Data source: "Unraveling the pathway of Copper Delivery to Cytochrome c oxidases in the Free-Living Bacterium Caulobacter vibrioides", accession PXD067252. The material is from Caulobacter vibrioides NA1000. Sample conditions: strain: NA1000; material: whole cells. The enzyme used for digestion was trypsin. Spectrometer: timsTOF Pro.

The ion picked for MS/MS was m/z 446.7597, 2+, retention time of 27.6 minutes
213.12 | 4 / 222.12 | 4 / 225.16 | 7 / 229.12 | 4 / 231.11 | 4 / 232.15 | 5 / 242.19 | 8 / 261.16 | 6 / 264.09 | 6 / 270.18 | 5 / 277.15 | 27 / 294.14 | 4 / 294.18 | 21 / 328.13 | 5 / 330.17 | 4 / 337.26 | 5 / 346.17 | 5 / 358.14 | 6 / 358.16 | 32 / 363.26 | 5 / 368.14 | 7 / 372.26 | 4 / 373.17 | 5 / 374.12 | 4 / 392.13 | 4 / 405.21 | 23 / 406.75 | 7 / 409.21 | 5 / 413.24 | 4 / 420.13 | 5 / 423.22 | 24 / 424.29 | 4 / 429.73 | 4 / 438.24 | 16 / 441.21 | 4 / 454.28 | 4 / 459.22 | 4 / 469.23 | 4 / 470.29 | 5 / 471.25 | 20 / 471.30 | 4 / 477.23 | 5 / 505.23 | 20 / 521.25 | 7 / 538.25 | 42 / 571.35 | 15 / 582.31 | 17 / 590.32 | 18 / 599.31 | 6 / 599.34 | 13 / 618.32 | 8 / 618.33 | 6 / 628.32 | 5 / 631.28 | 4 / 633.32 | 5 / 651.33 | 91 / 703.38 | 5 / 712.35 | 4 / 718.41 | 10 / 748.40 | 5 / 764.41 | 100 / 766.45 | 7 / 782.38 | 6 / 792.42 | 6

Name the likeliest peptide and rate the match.
KLLDEFK, probability 99%

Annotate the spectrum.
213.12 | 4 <?> / 222.12 | 4 <?> / 225.16 | 7 <b2-NH3> / 229.12 | 4 <int. LD> / 231.11 | 4 <?> / 232.15 | 5 <?> / 242.19 | 8 <b2> / 261.16 | 6 <?> / 264.09 | 6 <?> / 270.18 | 5 <?> / 277.15 | 27 <y2-NH3> / 294.14 | 4 <?> / 294.18 | 21 <y2> / 328.13 | 5 <?> / 330.17 | 4 <?> / 337.26 | 5 <b3-H2O> / 346.17 | 5 <?> / 358.14 | 6 <?> / 358.16 | 32 <?> / 363.26 | 5 <?> / 368.14 | 7 <?> / 372.26 | 4 <?> / 373.17 | 5 <?> / 374.12 | 4 <?> / 392.13 | 4 <?> / 405.21 | 23 <y3-H2O> / 406.75 | 7 <?> / 409.21 | 5 <?> / 413.24 | 4 <?> / 420.13 | 5 <?> / 423.22 | 24 <y3> / 424.29 | 4 <?> / 429.73 | 4 <?> / 438.24 | 16 <parent-NH3^2> / 441.21 | 4 <?> / 454.28 | 4 <?> / 459.22 | 4 <?> / 469.23 | 4 <?> / 470.29 | 5 <b4> / 471.25 | 20 <int. LLDE> / 471.30 | 4 <?> / 477.23 | 5 <?> / 505.23 | 20 <int. LDEF> / 521.25 | 7 <?> / 538.25 | 42 <y4> / 571.35 | 15 <?> / 582.31 | 17 <b5-NH3> / 590.32 | 18 <?> / 599.31 | 6 <?> / 599.34 | 13 <b5> / 618.32 | 8 <?> / 618.33 | 6 <?> / 628.32 | 5 <?> / 631.28 | 4 <?> / 633.32 | 5 <y5-H2O> / 651.33 | 91 <y5> / 703.38 | 5 <?> / 712.35 | 4 <?> / 718.41 | 10 <?> / 748.40 | 5 <?> / 764.41 | 100 <y6> / 766.45 | 7 <?> / 782.38 | 6 <?> / 792.42 | 6 <?>